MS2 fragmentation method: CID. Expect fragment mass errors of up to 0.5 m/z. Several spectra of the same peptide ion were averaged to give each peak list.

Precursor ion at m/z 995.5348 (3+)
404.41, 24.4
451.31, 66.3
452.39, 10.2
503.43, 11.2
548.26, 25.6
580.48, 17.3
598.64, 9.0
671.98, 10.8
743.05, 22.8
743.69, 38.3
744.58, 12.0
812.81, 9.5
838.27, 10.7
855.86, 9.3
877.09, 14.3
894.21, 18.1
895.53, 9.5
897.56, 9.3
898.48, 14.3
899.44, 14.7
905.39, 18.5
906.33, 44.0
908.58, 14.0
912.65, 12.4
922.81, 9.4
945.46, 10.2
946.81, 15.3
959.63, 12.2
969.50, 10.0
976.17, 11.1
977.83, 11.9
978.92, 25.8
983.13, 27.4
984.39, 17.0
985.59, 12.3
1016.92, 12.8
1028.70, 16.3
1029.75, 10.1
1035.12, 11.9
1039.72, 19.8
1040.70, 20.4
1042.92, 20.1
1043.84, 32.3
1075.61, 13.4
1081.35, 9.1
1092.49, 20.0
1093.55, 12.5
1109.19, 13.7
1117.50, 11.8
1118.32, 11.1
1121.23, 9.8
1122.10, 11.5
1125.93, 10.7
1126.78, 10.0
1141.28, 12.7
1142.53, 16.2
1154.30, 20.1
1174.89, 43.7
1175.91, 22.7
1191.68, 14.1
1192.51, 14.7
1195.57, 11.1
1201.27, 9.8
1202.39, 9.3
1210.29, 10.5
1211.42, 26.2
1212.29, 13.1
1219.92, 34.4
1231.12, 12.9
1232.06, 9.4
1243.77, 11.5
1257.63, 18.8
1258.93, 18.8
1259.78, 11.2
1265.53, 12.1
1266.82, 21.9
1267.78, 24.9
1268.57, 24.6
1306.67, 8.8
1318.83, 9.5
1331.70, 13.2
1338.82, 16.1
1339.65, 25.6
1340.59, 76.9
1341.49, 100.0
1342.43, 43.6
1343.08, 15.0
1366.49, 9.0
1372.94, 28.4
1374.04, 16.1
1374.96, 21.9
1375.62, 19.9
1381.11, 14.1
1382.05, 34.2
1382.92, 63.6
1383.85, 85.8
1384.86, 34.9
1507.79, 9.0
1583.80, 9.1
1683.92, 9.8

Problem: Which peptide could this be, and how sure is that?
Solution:
* [iTRAQ8plex]-VVITGMGLVSVFGNDVDAYYEK[iTRAQ8plex] (0.99)

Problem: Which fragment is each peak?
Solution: 404.41 -> b1, 451.31 -> y1, 452.39 -> y1 13C, 503.43 -> b2, 580.48 -> y2, 743.69 -> y3, 744.58 -> y3 13C, 906.33 -> y13^2 or y4, 1075.61 -> b8 or y6-NH3, 1092.49 -> y6, 1093.55 -> y6 13C, 1174.89 -> b9, 1175.91 -> b9 13C, 1191.68 -> y7, 1243.77 -> b10-H2O, 1267.78 -> b21^2, 1306.67 -> y8, 1507.79 -> b12

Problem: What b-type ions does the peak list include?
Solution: b1, b2, b9, b12 and b21.

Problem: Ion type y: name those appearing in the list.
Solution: y1, y2, y3, y6, y7 and y8.

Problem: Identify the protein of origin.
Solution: 3-oxoacyl-[acyl-carrier-protein] synthase I, chloroplastic (KAS1, P52410), residues 63 to 84.